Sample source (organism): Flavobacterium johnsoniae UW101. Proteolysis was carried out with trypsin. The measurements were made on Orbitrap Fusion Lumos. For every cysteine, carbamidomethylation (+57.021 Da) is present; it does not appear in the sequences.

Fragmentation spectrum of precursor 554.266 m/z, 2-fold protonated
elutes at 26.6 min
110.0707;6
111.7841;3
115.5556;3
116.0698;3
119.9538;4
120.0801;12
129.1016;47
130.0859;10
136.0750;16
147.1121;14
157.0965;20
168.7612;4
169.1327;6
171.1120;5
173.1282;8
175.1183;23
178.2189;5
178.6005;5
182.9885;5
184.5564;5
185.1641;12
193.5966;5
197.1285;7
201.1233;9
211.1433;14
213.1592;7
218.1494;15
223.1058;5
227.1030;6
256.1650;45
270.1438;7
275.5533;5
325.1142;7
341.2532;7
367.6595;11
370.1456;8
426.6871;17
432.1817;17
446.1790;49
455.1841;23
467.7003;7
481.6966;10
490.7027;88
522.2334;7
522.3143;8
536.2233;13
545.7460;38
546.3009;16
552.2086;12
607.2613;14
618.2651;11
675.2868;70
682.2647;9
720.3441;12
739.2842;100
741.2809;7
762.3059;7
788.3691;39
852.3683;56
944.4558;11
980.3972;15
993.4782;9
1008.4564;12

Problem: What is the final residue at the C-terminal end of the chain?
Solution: Arginine, i.e. R.

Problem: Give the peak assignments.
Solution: y1 (175.1183), y4 (522.2334), y5 (682.2647), y6 (739.2842), y6^2 (370.1456), y7 (852.3683), y7^2 (426.6871), y9 (1008.4564), b2 (157.0965), b3 (256.1650), y5-CH4SO (618.2651), y6-CH4SO (675.2868), y7-CH4SO (788.3691), y9-CH4SO (944.4558), a2 (129.1016)

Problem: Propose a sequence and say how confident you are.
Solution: VGVLGCM(ox)AER
Reliability: 0.99
Likely interfering peptide: ISSVLAGGSCR, 2+, precursor 553.78. Ions: b2 (201.1233), y5 (536.2233), y6 (607.2613), y7 (720.3441), y10 (993.4782)